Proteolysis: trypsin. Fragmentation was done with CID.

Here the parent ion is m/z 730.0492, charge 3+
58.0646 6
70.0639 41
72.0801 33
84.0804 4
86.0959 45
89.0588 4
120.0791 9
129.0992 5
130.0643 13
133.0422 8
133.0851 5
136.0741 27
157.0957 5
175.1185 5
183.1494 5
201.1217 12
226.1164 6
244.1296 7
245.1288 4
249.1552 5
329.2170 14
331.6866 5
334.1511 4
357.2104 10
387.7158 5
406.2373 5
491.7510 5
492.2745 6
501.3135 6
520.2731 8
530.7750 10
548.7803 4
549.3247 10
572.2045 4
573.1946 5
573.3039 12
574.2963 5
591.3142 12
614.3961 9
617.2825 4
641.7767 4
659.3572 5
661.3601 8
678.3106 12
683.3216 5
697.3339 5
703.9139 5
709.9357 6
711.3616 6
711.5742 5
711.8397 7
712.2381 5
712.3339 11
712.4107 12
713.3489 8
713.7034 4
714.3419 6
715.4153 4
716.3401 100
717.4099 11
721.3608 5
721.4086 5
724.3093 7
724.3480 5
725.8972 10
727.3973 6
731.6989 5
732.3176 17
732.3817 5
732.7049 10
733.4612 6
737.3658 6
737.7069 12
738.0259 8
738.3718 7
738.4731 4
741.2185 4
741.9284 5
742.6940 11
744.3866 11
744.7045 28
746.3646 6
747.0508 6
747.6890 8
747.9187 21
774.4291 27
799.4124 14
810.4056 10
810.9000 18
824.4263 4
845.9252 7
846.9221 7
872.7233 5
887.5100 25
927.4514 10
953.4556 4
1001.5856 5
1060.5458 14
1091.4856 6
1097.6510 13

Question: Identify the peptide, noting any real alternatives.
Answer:
* VGSIYAPENC[Carbamidomethyl]PILC[Carbamidomethyl]INLVR (0.99)

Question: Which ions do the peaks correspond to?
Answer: 70.0639 imm. P | 72.0801 imm. V | 86.0959 imm. L/I | 133.0422 imm. C(cam) | 136.0741 imm. Y | 157.0957 b2 | 175.1185 y1 | 226.1164 b3-H2O | 244.1296 b3 | 329.2170 a4 | 357.2104 b4 | 387.7158 y6 2+ | 501.3135 y4 | 520.2731 b5 | 549.3247 y9 2+ | 573.3039 b6-H2O | 591.3142 b6 | 614.3961 y5 | 774.4291 y6 | 799.4124 y13 2+ | 887.5100 y7 | 1091.4856 b10 | 1097.6510 y9

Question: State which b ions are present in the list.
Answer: b2, b3, b4, b5, b6 and b10.